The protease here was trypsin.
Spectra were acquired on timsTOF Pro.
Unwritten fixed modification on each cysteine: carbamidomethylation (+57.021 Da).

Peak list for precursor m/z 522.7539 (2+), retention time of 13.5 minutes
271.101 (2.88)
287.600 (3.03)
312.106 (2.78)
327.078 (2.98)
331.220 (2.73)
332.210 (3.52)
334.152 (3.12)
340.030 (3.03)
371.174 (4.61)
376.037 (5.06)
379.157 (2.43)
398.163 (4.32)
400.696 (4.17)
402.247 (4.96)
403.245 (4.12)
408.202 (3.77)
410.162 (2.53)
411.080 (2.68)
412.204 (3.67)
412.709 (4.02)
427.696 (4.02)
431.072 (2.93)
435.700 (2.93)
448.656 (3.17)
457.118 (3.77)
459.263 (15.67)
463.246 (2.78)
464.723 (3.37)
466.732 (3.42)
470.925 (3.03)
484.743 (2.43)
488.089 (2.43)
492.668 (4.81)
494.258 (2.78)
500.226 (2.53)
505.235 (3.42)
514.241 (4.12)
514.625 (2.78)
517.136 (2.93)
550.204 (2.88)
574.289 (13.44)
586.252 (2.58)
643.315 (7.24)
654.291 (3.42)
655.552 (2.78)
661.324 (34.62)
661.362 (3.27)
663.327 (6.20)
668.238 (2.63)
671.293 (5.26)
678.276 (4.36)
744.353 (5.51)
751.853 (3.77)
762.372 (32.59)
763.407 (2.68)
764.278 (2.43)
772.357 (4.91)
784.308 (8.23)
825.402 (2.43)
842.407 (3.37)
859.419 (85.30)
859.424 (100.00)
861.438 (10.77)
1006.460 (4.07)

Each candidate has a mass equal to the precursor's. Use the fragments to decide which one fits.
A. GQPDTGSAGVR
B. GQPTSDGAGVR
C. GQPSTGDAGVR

Selected: B, GQPTSDGAGVR. Count of matched b and y ions: 4 for A, 7 for B and 4 for C.

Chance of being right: 0.99
Annotated peaks: y4 402.25, y5 459.26, y6 574.29, y7 661.32, y8 762.37, y9 859.42, b6 586.25, y7-H2O 643.32, y8-H2O 744.35, y9-NH3 842.41, parent-NH3(2+) 514.24